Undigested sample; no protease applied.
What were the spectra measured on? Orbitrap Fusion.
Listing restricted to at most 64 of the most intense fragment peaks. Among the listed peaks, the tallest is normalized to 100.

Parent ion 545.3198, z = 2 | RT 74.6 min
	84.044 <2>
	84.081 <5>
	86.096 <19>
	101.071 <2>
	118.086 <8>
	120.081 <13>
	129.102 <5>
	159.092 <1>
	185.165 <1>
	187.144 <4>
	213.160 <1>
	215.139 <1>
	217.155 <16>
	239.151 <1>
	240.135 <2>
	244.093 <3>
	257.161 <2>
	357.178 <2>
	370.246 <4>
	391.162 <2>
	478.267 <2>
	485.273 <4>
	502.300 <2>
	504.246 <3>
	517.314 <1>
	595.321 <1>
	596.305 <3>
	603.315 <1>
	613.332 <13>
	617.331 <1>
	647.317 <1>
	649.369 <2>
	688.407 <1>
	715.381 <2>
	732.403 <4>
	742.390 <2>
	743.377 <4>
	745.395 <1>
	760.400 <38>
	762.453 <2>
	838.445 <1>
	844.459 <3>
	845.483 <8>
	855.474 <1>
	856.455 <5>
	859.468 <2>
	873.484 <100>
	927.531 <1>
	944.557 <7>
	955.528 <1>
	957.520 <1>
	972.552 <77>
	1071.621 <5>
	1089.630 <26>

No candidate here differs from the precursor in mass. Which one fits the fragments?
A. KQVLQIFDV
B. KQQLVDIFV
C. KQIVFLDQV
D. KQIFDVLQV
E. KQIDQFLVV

E, namely KQIDQFLVV.

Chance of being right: 0.99
Ions assigned: 84.044 [Q-NH3 immonium] | 84.081 [K-NH3 immonium] | 86.096 [L/I immonium] | 101.071 [Q immonium] | 118.086 [y1] | 120.081 [F immonium] | 185.165 [internal-LV-CO] | 213.160 [internal-LV] | 217.155 [y2] | 239.151 [b2-H2O] | 240.135 [b2-NH3] | 244.093 [internal-DQ] | 257.161 [b2] | 357.178 [internal-QID] | 370.246 [b3] | 391.162 [internal-DQF] | 478.267 [b8-NH3++] | 485.273 [b4] | 504.246 [internal-IDQF] | 595.321 [b5-H2O] | 596.305 [b5-NH3] | 613.332 [b5] | 732.403 [a6] | 742.390 [b6-H2O] | 743.377 [b6-NH3] | 760.400 [b6] | 855.474 [b7-H2O] | 856.455 [b7-NH3] | 873.484 [b7] | 944.557 [a8] | 955.528 [b8-NH3] | 972.552 [b8] | 1089.630 [p]